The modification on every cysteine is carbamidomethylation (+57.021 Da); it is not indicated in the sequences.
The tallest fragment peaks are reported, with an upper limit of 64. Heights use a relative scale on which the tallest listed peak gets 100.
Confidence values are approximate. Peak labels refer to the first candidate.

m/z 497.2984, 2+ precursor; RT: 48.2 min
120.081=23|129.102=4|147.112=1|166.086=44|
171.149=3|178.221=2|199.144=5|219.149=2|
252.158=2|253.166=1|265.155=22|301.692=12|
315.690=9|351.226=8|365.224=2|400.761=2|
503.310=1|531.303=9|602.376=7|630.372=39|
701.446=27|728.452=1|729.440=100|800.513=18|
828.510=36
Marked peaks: 166.086 y1 | 265.155 y2 | 531.303 b4 | 630.372 b5 | 315.690 b5(2+) | 729.440 b6 | 365.224 b6(2+) | 828.510 b7 | 253.166 b2-17 | 503.310 a4 | 602.376 a5 | 701.446 a6 | 800.513 a7 | 171.149 VV-28 internal | 199.144 VV internal | 120.081 immonium F
Putative IDs:
  IRNFVVVF (high)
Calculated monoisotopic mass: 992.5807 Da
Precursor mass error: +1.5 ppm
Explained intensity: 91%
Backbone bonds with an ion: 4 of 7
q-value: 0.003
Neutral mass: 992.582 Da
Specificity: one end was not made by the enzyme
Order taken from the database: I1-F4

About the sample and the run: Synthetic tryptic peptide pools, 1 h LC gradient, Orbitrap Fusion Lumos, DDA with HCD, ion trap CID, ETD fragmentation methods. Fragmentation method: HCD. Source: synthetic peptides.